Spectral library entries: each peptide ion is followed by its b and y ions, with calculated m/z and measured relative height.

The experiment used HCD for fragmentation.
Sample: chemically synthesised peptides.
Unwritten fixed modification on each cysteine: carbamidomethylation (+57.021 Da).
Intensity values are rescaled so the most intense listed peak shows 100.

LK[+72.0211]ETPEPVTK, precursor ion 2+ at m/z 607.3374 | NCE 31
147.113[70] [y1]
248.160[21] [y2]
287.166[3] [y5 2+]
314.207[100] [b2]
347.229[31] [y3]
443.250[29] [b3]
444.282[53] [y4]
534.285[4] [b9 2+]
544.298[7] [b4]
550.795[20] [y9 2+]
573.324[7] [y5]
670.377[63] [y6]
770.393[18] [b6]
771.425[50] [y7]
867.446[2] [b7]
900.467[75] [y8]
966.514[3] [b8]
1100.583[15] [y9]

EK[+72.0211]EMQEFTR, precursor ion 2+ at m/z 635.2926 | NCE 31
175.119[31] [y1]
276.167[23] [y2]
330.166[20] [b2]
423.235[32] [y3]
459.209[12] [b3]
552.278[52] [y4]
570.771[6] [y8 2+]
590.249[1] [b4]
680.336[53] [y5]
718.308[1] [b5]
811.377[67] [y6]
847.350[1] [b6]
940.419[100] [y7]
1140.535[2] [y8]

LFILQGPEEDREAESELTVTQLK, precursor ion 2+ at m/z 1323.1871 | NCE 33
147.113[13] [y1]
260.197[20] [y2]
261.160[100] [b2]
374.244[48] [b3]
388.255[8] [y3]
487.328[8] [b4]
489.303[28] [y4]
588.372[9] [y5]
615.386[5] [b5]
672.408[4] [b6]
689.419[8] [y6]
802.503[4] [y7]
922.439[5] [b16 2+]
1193.111[4] [y21 2+]
1193.592[2] [b21 2+]
1503.801[6] [y13]
1627.796[7] [b14]
1843.871[6] [b16]
1956.955[3] [b17]
1973.966[3] [y17]

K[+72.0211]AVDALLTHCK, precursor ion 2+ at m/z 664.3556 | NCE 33
147.113[7] [y1]
272.160[100] [b2]
371.229[70] [b3]
444.202[5] [y3]
486.256[16] [b4]
528.779[4] [y9 2+]
557.293[7] [b5]
670.377[5] [b6]
884.509[2] [b8]
1021.568[2] [b9]

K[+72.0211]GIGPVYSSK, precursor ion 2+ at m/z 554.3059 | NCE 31
147.113[100] [y1]
234.145[15] [y2]
258.145[71] [b2]
263.155[2] [b5 2+]
321.177[35] [y3]
340.684[4] [y6 2+]
371.229[78] [b3]
428.250[7] [b4]
481.253[2] [b9 2+]
484.240[35] [y4]
525.303[1] [b5]
583.309[3] [y5]
624.372[4] [b6]
680.361[37] [y6]
737.383[96] [y7]
850.467[37] [y8]
907.488[54] [y9]

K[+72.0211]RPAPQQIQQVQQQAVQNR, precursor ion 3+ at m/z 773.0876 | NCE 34
175.119[35] [y1]
289.162[21] [y2]
311.687[10] [b5 2+]
357.224[40] [b2]
375.716[27] [b6 2+]
417.220[44] [y3]
439.746[60] [b7 2+]
496.288[23] [b8 2+]
516.289[41] [y4]
525.314[73] [b4]
560.317[17] [b9 2+]
587.326[52] [y5]
622.367[5] [b5]
624.346[23] [b10 2+]
673.881[13] [b11 2+]
715.385[47] [y6]
750.426[56] [b6]
843.443[62] [y7]
865.968[6] [b14 2+]
878.484[78] [b7]
896.974[6] [y15 2+]
901.487[6] [b15 2+]
971.502[100] [y8]
991.568[53] [b8]
1070.570[55] [y9]
1119.627[41] [b9]
1198.629[44] [y10]
1247.686[21] [b10]
1326.687[38] [y11]
1346.754[20] [b11]
1439.771[12] [y12]
1474.812[11] [b12]

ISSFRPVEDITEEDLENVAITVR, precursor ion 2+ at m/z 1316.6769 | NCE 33
175.119[88] [y1]
201.123[24] [b2]
375.235[22] [y3]
591.325[72] [b5]
772.468[20] [y7]
916.489[32] [b8]
1014.594[100] [y9]
1031.516[90] [b9]
1258.664[20] [y11]
1601.838[58] [y14]
1618.760[43] [b14]

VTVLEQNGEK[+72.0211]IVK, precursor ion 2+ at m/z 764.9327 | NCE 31
147.113[90] [y1]
201.123[100] [b2]
246.181[34] [y2]
300.192[34] [b3]
359.265[30] [y3]
413.276[17] [b4]
430.248[4] [y7 2+]
494.277[36] [y8 2+]
542.318[7] [b5]
558.798[1] [y9 2+]
559.381[32] [y4]
670.377[10] [b6]
688.424[8] [y5]
715.398[9] [y12 2+]
745.445[38] [y6]
841.441[8] [b8]
859.488[61] [y7]
970.484[4] [b9]
987.547[45] [y8]
1116.589[86] [y9]
1229.674[76] [y10]
1328.742[17] [y11]
1429.790[8] [y12]